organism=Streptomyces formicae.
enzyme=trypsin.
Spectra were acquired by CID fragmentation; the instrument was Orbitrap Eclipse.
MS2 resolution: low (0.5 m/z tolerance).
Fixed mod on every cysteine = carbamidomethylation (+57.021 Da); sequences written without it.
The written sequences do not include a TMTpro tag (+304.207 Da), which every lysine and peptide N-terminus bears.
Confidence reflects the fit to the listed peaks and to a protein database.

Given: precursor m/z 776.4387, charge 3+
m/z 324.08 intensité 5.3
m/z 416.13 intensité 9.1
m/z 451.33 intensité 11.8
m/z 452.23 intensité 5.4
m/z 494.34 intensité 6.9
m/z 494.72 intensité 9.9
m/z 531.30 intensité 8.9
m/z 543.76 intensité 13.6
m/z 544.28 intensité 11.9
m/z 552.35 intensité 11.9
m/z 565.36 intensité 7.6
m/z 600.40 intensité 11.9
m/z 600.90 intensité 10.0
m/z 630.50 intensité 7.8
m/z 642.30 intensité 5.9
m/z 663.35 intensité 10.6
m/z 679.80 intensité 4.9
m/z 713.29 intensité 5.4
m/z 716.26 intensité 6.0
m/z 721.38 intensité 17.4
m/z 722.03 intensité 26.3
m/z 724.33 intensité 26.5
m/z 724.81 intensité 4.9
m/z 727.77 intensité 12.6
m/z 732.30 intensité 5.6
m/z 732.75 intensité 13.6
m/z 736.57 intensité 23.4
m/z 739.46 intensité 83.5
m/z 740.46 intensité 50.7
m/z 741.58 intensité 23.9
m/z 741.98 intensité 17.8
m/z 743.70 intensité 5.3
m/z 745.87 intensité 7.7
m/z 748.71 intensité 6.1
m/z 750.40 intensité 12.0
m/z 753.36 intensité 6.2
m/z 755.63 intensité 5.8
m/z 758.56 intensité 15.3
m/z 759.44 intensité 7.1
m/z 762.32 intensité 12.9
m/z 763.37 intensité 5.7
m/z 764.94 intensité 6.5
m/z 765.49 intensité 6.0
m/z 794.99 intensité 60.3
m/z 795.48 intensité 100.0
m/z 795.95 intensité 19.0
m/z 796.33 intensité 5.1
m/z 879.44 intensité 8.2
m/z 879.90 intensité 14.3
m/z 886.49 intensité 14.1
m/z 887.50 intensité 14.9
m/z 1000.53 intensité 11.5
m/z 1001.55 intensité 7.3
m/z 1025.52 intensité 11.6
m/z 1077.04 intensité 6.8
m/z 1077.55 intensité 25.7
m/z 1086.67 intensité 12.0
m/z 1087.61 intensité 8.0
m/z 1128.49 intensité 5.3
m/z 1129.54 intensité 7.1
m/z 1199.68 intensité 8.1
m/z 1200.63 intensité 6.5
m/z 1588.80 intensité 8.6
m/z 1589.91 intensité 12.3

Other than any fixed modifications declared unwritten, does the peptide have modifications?
No, there is none to report.

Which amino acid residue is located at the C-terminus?
Arginine (R).

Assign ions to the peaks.
416.13 = y(3), 642.30 = y(5), 739.46 = y(6), 886.49 = y(7), 1000.53 = y(8), 1128.49 = y(9), 531.30 = b(2), 630.50 = b(3), 758.56 = b(4), 1086.67 = b(7), 1199.68 = b(8), 600.40 = b(8)^2, 1588.80 = b(11), 794.99 = b(11)^2, 1077.55 = b(16)^2, 721.38 = b(10)^2 or y(6)-H2O, 740.46 = y(6) isotope, 759.44 = b(4) isotope, 1001.55 = y(8) isotope, 1087.61 = b(7) isotope, 1200.63 = b(8) isotope

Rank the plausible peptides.
- LIVQNDVLQNFPPEQLR - 99%

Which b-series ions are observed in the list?
b2, b3, b4, b7, b8, b11 and b16.

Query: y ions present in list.
y3, y5, y6, y7, y8 and y9.

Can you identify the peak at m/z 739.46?
m/z: 739.46 | Ion: y(6) | Description: the last 6 residues (PPEQLR), charge 1+

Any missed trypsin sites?
No, none.